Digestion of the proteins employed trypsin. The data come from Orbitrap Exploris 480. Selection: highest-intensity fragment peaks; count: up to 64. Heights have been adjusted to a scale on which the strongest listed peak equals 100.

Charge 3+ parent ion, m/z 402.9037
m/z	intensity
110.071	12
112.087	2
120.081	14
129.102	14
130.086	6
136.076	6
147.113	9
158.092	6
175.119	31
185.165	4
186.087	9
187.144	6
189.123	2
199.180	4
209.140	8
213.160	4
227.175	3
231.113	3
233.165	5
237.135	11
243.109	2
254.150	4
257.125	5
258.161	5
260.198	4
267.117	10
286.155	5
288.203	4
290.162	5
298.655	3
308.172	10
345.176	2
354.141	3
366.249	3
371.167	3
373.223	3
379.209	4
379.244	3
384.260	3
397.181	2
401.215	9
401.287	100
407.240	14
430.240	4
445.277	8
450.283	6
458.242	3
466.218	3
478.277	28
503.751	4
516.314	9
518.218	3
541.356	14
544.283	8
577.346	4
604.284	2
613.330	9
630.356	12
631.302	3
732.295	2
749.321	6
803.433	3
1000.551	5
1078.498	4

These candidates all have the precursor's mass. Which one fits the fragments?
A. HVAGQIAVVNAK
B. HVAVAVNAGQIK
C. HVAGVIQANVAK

Answer: B (HVAVAVNAGQIK). In terms of matched b and y ions, the counts are 3 for A, 10 for B and 5 for C.

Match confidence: confident, 99%
Matched peaks:
imm. H: 110.071
y1-H2O: 129.102
y1-NH3: 130.086
y1: 147.113
a2: 209.140
b2: 237.135
NAG internal: 243.109
AGQ internal: 257.125
y2: 260.198
b3-H2O: 290.162
b3: 308.172
NAGQ internal: 371.167
a4: 379.244
b4: 407.240
y4: 445.277
a5: 450.283
b5: 478.277
y5: 516.314
b6: 577.346
y6-NH3: 613.330
y6: 630.356